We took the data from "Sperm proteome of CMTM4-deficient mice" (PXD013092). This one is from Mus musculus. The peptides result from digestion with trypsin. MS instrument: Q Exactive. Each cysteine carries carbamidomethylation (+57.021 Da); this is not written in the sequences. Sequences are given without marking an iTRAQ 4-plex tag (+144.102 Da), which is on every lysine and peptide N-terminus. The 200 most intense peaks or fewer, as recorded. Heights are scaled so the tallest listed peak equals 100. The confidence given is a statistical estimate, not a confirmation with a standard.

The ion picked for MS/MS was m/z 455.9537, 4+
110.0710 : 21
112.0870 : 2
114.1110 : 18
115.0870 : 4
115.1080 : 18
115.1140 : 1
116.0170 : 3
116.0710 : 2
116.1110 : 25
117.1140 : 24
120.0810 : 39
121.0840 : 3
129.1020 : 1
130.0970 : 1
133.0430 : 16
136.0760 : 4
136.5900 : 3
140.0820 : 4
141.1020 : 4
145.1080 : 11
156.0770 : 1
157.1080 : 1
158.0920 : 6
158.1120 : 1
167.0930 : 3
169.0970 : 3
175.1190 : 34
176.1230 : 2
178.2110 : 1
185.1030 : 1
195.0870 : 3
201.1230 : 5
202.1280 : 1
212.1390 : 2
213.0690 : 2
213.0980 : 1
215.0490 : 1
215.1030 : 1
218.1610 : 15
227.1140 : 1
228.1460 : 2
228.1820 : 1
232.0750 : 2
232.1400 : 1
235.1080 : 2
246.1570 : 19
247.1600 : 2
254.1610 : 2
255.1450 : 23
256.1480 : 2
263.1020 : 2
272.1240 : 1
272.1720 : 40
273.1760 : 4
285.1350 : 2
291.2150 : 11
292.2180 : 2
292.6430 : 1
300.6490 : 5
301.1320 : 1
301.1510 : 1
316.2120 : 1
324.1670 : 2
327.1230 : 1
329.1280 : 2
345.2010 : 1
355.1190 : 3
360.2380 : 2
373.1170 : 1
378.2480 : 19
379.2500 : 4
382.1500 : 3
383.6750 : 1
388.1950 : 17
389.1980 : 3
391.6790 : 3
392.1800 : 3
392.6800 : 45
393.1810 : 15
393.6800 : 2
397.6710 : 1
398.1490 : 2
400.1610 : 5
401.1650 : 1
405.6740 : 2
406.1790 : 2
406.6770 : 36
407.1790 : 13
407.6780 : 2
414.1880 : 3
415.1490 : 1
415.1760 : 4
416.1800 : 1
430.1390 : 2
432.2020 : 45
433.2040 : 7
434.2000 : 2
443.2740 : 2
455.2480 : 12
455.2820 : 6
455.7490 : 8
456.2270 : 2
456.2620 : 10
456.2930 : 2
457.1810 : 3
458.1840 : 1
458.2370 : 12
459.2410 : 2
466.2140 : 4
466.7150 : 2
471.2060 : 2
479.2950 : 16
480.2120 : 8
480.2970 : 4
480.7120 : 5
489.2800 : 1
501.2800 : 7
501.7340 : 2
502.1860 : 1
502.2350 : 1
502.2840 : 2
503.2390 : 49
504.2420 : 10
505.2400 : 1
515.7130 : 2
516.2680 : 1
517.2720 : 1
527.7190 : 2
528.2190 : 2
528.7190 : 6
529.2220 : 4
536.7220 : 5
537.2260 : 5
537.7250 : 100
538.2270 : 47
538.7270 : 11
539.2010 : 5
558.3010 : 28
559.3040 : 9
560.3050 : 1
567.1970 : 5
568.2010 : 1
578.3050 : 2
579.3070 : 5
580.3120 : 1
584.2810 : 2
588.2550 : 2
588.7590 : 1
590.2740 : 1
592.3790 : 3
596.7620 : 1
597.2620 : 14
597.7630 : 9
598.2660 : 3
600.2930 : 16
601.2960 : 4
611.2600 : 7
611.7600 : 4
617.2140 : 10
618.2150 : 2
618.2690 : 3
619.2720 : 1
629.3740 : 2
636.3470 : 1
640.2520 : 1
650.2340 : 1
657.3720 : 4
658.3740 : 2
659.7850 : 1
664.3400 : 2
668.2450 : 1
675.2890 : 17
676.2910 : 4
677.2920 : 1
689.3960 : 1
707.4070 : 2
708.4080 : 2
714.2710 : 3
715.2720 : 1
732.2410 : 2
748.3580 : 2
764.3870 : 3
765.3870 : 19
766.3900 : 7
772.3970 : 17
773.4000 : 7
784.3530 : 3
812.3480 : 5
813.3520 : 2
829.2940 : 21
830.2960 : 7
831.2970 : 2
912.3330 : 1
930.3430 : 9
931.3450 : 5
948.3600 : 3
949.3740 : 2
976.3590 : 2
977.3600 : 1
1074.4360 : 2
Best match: TPDCGHFDFPACPR
Confidence: high
PTMs: only the fixed ones
Monoisotopic mass: 1819.7892 Da
Precursor mass error: -1.9 ppm
Share of listed intensity explained: 61%
Bond coverage: 12 of 13
Assigned peaks: 537.7250 [b8²⁺]; 503.2390 [y4]; 538.2270 [b8²⁺ iso1]; 432.2020 [y3]; 272.1720 [y2]; 120.0810 [Imm-F]; 406.6770 [b6²⁺]; 175.1190 [y1]; 116.1110 [tag reporter]; 117.1140 [tag reporter]; 255.1450 [y2-NH3]; 110.0710 [Imm-H]; 246.1570 [b1]; 114.1110 [tag reporter]; 115.1080 [tag reporter]; 675.2890 [b5]; 600.2930 [y5]; 133.0430 [Imm-C(cam)]; 218.1610 [a1]; 407.1790 [b6²⁺ iso1]; 458.2370 [b3]; 538.7270 [b8²⁺ iso2]; 145.1080 [intact tag]; 504.2420 [y4 iso1]; 480.2120 [b7²⁺]; 433.2040 [y3 iso1]; 611.2600 [b9²⁺]; 158.0920 [y1-NH3]; 528.7190 [b8-H2O²⁺]; 400.1610 [internal HFD]; 812.3480 [b6]; 567.1970 [internal PDCGH]; 300.6490 [y5²⁺]; 480.7120 [b7²⁺ iso1]; 529.2220 [b8-H2O²⁺ iso1]; 415.1760 [y3-NH3]; 676.2910 [b5 iso1]; 611.7600 [b9²⁺ iso1]; 601.2960 [y5 iso1]; 273.1760 [y2 iso1]; 141.1020 [internal PA-CO]; 457.1810 [internal GHFD]; 121.0840 [Imm-F iso1]; 714.2710 [internal PDCGHF]; 169.0970 [internal PA]; 136.5900 [y2²⁺]; 355.1190 [internal CGH]; 618.2690 [b4]; 784.3530 [a6]; 195.0870 [internal GH]; 167.0930 [internal GH-CO]; 176.1230 [y1 iso1]; 263.1020 [internal FD]; 329.1280 [internal PAC]; 254.1610 [y2-H2O]; 813.3520 [b6 iso1]; 256.1480 [y2-NH3 iso1]; 1074.4360 [b8]; 430.1390 [internal PDCG]; 459.2410 [b3 iso1]; 235.1080 [internal FD-CO]; 407.6780 [b6²⁺ iso2]; 471.2060 [b7-H2O²⁺]; 285.1350 [internal HF]; 112.0870 [Imm-R-NH3]; 232.0750 [internal AC]; 247.1600 [b1 iso1]; 301.1510 [y5²⁺ iso1]; 373.1170 [internal PDC]; 590.2740 [a4]; 568.2010 [internal PDCGH iso1]; 659.7850 [b10²⁺]; 397.6710 [b6-H2O²⁺]; 715.2720 [internal PDCGHF iso1]; 502.1860 [internal CGHF]; 157.1080 [y1-H2O]; 401.1650 [internal HFD iso1]; 416.1800 [y3-NH3 iso1]; 115.1140 [tag reporter]; 677.2920 [b5 iso2]; 619.2720 [b4 iso1]; 458.1840 [internal GHFD iso1]